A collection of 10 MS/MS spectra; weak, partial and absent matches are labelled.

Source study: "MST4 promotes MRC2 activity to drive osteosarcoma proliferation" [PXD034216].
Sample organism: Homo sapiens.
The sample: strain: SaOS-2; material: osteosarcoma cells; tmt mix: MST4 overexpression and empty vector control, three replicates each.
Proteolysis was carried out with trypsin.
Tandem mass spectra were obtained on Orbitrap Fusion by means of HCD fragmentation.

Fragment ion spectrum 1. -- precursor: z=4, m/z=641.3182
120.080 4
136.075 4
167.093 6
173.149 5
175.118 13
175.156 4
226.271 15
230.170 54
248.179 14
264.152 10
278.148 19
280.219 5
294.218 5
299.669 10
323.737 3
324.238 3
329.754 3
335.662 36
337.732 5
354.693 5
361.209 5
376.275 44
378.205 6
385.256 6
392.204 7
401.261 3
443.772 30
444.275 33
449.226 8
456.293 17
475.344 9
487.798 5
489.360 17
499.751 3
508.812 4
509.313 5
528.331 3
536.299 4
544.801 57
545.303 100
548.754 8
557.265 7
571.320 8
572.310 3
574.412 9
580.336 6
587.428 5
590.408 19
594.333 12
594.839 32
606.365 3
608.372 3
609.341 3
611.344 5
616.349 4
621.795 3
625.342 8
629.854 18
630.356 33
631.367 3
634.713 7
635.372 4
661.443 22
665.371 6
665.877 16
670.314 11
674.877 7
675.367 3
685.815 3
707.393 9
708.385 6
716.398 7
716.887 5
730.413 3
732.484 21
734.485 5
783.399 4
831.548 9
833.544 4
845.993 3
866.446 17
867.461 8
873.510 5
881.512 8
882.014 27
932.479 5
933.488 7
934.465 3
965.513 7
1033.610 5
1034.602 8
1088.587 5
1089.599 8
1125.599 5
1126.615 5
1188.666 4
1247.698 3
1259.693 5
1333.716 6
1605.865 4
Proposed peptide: (+229.16)-MH(+57.02)DLNTDQENLVGTHDAPIR
Estimated confidence: 0.75
Labelled peaks: {"tag ion": 230.170, "b3²⁺": 335.662, "b2²⁺": 278.148, "y4": 456.293, "y8": 866.446, "y1": 175.118, "b3": 670.314, "b7-NH3²⁺": 548.754, "y5": 571.320, "b5²⁺": 449.226, "b4²⁺": 392.204, "y9": 965.513, "b7²⁺": 557.265, "y6": 708.385, "y3": 385.256, "b1": 361.209, "y6²⁺": 354.693, "b4": 783.399, "b6²⁺": 499.751, "b9²⁺": 685.815}

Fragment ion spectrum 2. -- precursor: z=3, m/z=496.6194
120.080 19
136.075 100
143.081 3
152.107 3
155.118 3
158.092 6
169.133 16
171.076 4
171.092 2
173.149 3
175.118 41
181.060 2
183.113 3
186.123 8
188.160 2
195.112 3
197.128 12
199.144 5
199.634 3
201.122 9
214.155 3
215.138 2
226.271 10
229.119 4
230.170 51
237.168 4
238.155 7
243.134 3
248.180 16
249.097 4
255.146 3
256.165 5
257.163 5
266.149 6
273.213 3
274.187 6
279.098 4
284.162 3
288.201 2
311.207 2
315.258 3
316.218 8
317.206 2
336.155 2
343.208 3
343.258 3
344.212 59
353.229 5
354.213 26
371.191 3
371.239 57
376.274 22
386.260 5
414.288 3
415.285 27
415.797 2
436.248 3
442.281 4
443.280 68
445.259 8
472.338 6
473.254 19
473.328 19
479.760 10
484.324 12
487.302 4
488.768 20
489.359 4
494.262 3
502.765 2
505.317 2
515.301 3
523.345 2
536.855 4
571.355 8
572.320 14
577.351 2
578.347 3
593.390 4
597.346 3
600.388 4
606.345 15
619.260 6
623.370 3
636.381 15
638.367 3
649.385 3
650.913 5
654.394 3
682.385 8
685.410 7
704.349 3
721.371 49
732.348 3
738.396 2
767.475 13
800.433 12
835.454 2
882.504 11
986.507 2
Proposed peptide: (+229.16)-NVYDLT(-18.01)SIPVR
Estimated confidence: 0.90
Labelled peaks: {"imm(Y)": 136.075, "b2": 443.280, "b1": 344.212, "y3": 371.239, "tag ion": 230.170, "b4": 721.371, "y1": 175.118, "a2": 415.285, "y3-NH3": 354.213, "int LT(-18.01)-CO": 169.133, "b3": 606.345, "y6-H2O": 636.381, "y7": 767.475, "int LT(-18.01)": 197.128, "y4": 484.324, "y8": 882.504, "int SI": 201.122, "y5": 571.355, "y3²⁺": 186.123, "a1": 316.218, "y1-NH3": 158.092, "int LT(-18.01)S-H2O": 266.149, "y2": 274.187, "y2-NH3": 257.163, "y3-H2O": 353.229, "int T(-18.01)S": 171.076, "int DL": 229.119, "int YD": 279.098, "a3": 578.347, "int SI-H2O": 183.113, "int LT(-18.01)S": 284.162, "int T(-18.01)S-CO": 143.081, "y6": 654.394, "b4-NH3": 704.349, "b7-H2O": 986.507}

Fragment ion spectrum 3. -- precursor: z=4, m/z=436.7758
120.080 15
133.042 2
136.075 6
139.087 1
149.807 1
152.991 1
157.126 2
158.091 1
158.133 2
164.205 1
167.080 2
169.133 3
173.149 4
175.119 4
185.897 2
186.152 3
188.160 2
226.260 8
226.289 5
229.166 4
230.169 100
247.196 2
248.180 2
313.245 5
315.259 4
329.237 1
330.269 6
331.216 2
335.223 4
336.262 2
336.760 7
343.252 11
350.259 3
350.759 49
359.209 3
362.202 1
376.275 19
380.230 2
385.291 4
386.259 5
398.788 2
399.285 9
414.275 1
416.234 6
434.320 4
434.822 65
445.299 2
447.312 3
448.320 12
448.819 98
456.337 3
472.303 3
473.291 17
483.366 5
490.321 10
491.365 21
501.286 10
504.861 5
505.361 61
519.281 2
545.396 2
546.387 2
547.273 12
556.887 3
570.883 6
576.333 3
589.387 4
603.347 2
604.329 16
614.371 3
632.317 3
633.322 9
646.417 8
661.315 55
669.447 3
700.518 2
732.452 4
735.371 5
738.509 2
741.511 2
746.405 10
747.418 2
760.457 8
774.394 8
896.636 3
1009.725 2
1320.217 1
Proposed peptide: (+229.16)-IK(+229.16)PVLMMN(-17.03)K(+229.16)
Estimated confidence: 0.55
Labelled peaks: {"tag ion": 230.169, "b4²⁺": 448.819, "b5²⁺": 505.361, "b2²⁺": 350.759, "y1": 376.275, "y2": 473.291, "y3": 604.329, "b1": 343.252, "b3²⁺": 399.285, "b6²⁺": 570.883, "y4": 735.371, "a1": 315.259, "b4": 896.636}

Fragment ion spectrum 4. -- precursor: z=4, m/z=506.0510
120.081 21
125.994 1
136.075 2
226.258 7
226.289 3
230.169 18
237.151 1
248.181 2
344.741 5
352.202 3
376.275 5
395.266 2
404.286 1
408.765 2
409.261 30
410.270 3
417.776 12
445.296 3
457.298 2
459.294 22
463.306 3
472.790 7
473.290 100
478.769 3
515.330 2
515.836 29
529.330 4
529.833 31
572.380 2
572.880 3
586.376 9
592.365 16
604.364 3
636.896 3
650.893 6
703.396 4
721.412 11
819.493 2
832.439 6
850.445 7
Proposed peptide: (+229.16)-TK(+229.16)EQILEEFS(-18.01)K(+229.16)
Estimated confidence: 0.75
Alternatives: (+229.16)-TK(+229.16)EQILEE(-18.01)FSK(+229.16) (confidence 0.05)
Too few site-determining ions to place the modification firmly.
Labelled peaks (top candidate): {"b4²⁺": 473.290, "b5²⁺": 529.833, "b3²⁺": 409.261, "imm(F)": 120.081, "tag ion": 230.169, "y3": 592.365, "y4": 721.412, "b6²⁺": 586.376, "y5": 850.445, "b7²⁺": 650.893, "y5-H2O": 832.439, "y1": 376.275, "b2²⁺": 344.741, "y4-H2O": 703.396, "y2": 445.296, "y4-H2O²⁺": 352.202}

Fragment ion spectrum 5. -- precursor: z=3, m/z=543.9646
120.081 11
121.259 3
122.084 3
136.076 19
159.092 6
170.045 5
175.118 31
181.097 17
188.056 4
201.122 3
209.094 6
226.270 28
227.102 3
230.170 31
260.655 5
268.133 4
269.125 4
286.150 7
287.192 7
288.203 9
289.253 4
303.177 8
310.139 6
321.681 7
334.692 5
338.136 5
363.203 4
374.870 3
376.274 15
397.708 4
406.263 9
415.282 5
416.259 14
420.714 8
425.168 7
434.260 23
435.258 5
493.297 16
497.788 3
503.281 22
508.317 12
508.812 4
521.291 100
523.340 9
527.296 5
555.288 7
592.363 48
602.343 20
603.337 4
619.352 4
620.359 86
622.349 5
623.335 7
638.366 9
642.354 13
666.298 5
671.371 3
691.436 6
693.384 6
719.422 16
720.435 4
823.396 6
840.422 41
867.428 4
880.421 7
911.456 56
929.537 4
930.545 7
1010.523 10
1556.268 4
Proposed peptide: (+229.16)-GFSVVADT(-18.01)PELQR
Estimated confidence: 0.75
Alternatives: (+229.16)-GFSVVAD(-18.01)TPELQR (confidence 0.10)
Too few site-determining ions to place the modification firmly.
Labelled peaks (top candidate): {"b3": 521.291, "b4": 620.359, "y8": 911.456, "a4": 592.363, "y7": 840.422, "tag ion": 230.170, "y1": 175.118, "b2": 434.260, "b3-H2O": 503.281, "b4-H2O": 602.343, "int T(-18.01)P": 181.097, "b5": 719.422, "a3": 493.297, "y3": 416.259, "y5": 642.354, "imm(F)": 120.081, "y9": 1010.523, "a2": 406.263, "y7²⁺": 420.714, "y2": 303.177, "b1": 287.192, "y2-NH3": 286.150, "int DT(-18.01)PE": 425.168, "y5²⁺": 321.681, "int T(-18.01)PE": 310.139, "y7-NH3": 823.396, "a5": 691.436, "y4-H2O": 527.296, "y6²⁺": 363.203, "int PE": 227.102}

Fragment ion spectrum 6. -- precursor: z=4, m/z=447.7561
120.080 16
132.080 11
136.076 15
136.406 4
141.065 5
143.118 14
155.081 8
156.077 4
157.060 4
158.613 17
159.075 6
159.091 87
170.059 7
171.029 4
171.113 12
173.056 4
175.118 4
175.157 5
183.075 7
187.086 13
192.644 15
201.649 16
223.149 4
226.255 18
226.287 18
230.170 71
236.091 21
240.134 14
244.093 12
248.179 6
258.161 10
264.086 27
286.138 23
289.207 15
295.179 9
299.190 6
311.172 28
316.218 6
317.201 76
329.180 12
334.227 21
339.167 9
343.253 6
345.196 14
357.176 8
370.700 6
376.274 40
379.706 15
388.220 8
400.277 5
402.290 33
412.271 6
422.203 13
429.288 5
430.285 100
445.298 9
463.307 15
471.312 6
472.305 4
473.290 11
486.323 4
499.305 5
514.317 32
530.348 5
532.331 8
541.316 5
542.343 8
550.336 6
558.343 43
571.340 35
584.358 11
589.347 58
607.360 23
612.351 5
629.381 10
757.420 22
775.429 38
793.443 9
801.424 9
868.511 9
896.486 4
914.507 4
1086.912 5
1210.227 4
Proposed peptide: no reliable match

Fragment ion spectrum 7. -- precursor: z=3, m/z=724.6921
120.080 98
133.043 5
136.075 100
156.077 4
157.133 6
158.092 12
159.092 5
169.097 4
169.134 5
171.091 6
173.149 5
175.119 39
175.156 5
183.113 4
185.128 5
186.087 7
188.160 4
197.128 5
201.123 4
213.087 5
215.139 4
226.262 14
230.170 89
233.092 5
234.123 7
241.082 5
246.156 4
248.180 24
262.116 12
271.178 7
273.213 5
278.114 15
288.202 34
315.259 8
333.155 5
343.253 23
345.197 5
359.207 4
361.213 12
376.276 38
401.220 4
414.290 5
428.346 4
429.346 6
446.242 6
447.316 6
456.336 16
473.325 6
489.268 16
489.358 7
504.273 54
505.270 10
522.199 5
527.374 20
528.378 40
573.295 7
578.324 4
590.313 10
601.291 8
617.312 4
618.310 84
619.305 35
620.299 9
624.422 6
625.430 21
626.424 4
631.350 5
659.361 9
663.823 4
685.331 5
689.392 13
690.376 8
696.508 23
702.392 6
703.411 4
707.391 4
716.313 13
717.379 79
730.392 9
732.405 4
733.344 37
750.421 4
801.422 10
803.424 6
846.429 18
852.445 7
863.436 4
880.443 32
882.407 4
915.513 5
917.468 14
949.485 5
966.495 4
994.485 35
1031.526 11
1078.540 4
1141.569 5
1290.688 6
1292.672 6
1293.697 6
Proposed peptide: (+229.16)-MQEVYNFNAINN(+0.98)SEIR
Estimated confidence: 0.99
Labelled peaks: {"imm(Y)": 136.075, "imm(F)": 120.080, "tag ion": 230.170, "b3": 618.310, "b4": 717.379, "y4": 504.273, "y1": 175.119, "y6": 733.344, "b6": 994.485, "y5": 619.305, "y2": 288.202, "b5": 880.443, "y7": 846.429, "b2": 489.268, "int YN": 278.114, "y8": 917.468, "y6-NH3": 716.313, "int NF": 262.116, "b1": 361.213, "y1-NH3": 158.092, "a3": 590.313, "b3-NH3": 601.291, "y2-NH3": 271.178, "int NF-CO": 234.123, "int NA": 186.087, "a5": 852.445, "int AI-CO": 157.133, "int FNAI": 446.242, "int AI": 185.128, "int FNA": 333.155, "a6": 966.495}

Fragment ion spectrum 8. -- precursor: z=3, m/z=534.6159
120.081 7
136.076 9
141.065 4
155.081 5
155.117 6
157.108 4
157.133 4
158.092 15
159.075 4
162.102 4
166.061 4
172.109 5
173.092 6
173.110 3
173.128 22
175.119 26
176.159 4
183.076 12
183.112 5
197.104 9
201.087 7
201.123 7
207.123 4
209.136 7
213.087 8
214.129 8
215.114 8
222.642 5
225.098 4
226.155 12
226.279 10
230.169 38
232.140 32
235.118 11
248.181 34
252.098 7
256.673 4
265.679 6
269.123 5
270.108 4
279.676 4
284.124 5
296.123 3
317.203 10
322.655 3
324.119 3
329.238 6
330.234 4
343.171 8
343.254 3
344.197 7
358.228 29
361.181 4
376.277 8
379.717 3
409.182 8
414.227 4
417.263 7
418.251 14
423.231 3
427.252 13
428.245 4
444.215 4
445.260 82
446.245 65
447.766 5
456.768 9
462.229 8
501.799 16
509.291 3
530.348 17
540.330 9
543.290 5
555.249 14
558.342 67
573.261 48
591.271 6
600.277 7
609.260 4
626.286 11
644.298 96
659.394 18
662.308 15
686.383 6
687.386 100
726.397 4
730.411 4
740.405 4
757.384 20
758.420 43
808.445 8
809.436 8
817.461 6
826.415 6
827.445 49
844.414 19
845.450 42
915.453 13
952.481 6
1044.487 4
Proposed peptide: not identified

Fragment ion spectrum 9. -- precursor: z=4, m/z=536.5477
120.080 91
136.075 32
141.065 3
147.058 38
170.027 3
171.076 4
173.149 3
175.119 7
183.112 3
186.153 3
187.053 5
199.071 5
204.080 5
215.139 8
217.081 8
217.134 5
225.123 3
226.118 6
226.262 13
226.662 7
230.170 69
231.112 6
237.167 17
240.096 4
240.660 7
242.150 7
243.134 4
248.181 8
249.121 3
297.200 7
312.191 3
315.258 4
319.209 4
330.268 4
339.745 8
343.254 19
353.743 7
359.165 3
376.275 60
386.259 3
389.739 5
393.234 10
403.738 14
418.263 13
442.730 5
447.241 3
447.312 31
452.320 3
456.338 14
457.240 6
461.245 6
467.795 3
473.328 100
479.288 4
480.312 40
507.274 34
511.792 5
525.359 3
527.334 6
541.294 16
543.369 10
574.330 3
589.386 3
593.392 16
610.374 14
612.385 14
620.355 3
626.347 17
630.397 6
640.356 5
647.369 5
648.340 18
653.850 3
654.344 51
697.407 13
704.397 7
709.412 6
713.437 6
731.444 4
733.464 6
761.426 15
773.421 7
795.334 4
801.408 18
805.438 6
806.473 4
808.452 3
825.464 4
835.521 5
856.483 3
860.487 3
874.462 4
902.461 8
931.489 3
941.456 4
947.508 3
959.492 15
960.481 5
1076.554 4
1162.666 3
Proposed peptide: (+229.16)-LISSTESELQQSYAK(+229.16) at M+1
Estimated confidence: 0.99
Labelled peaks: {"tag ion": 230.170, "y1": 376.275, "imm(Y)": 136.075, "y2": 447.312, "b1": 343.254, "y3": 610.374, "b2": 456.338, "b4-H2O": 612.385, "y4": 697.407, "b3": 543.369, "b4": 630.397, "b5-H2O": 713.437, "int LQQS": 457.240, "b5": 731.444, "y5": 825.464, "a1": 315.258, "b8": 1076.554, "b6": 860.487, "b7": 947.508, "b3-H2O": 525.359}

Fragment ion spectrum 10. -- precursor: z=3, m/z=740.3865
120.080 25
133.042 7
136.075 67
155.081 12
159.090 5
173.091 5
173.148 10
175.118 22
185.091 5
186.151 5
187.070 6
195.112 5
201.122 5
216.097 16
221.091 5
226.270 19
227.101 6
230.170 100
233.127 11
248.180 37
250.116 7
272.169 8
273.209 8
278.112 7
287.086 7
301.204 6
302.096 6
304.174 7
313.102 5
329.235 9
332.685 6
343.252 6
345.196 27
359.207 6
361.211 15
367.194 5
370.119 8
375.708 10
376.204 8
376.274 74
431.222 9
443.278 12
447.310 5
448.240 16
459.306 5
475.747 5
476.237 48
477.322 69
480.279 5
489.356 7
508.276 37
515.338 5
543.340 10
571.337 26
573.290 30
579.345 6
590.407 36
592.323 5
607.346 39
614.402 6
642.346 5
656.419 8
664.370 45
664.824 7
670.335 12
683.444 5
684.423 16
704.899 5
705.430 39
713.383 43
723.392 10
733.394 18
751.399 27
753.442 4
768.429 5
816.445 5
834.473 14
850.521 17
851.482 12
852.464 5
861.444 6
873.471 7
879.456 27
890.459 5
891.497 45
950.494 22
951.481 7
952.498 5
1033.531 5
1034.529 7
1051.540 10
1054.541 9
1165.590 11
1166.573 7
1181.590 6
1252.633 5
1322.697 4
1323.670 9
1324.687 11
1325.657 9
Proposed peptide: (+229.16)-MFVGSQATNYGEDLTK(+229.16)
Estimated confidence: 0.99
Labelled peaks: {"tag ion": 230.170, "y1": 376.274, "y2": 477.322, "imm(Y)": 136.075, "y6": 891.497, "b4": 664.370, "y4": 705.430, "b3": 607.346, "b2": 508.276, "y3": 590.407, "b5": 751.399, "b6": 879.456, "imm(F)": 120.080, "b7": 950.494, "b5-H2O": 733.394, "int SQ": 216.097, "b1": 361.211, "y5": 834.473, "int AT-H2O": 155.081, "b9": 1165.590, "b8": 1051.540, "y10-NH3": 1323.670, "int NY": 278.112, "int NY-CO": 250.116, "b6-H2O": 861.444, "a3": 579.345, "int GE": 187.070, "int GED": 302.096, "int AT": 173.091, "int YG": 221.091, "b8-H2O": 1033.531, "y9-NH3": 1252.633, "y2-H2O": 459.306, "a2": 480.279}